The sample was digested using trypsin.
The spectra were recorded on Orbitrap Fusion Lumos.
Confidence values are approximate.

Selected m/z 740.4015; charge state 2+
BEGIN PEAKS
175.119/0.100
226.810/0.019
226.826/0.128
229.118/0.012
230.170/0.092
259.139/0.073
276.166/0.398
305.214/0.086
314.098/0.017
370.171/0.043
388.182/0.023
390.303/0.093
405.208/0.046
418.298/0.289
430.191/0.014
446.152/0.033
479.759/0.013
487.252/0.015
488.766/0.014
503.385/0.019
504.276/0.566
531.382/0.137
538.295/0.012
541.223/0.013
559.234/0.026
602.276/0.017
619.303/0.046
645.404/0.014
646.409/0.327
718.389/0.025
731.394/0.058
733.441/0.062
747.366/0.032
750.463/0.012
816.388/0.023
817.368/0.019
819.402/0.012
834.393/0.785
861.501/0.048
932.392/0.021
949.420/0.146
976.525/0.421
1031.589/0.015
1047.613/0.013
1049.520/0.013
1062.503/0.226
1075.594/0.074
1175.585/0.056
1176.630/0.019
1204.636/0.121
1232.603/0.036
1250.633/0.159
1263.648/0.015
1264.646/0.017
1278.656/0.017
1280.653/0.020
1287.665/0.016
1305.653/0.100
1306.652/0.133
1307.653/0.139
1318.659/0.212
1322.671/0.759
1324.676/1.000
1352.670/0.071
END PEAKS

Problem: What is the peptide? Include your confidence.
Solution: [TMTpro]-LIDSQDVETR (confidence 0.99)

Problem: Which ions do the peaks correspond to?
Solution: y7 = 834.393 | y4 = 504.276 | b6 = 976.525 | y2 = 276.166 | b3 = 646.409 | b1 = 418.298 | y9 = 1062.503 | y8 = 949.420 | b2 = 531.382 | b8 = 1204.636 | y1 = 175.119 | a1 = 390.303 | whole tag = 305.214 | b7 = 1075.594 | y2-NH3 = 259.139 | b4 = 733.441 | precursor-H2O^2 = 731.394 | b5 = 861.501 | y3 = 405.208 | y5 = 619.303 | internal DSQD = 446.152 | y6 = 747.366 | y7-H2O = 816.388 | y3-NH3 = 388.182 | y8-NH3 = 932.392 | y7-NH3 = 817.368 | a2 = 503.385 | y5-NH3 = 602.276 | b9-H2O = 1287.665 | y4-NH3 = 487.252 | internal SQDV = 430.191 | internal ID = 229.118

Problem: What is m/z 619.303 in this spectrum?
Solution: The identity of the m/z 619.303 peak is y5: the last 5 residues (DVETR), charge 1+.

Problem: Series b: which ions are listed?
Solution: b1, b2, b3, b4, b5, b6, b7 and b8.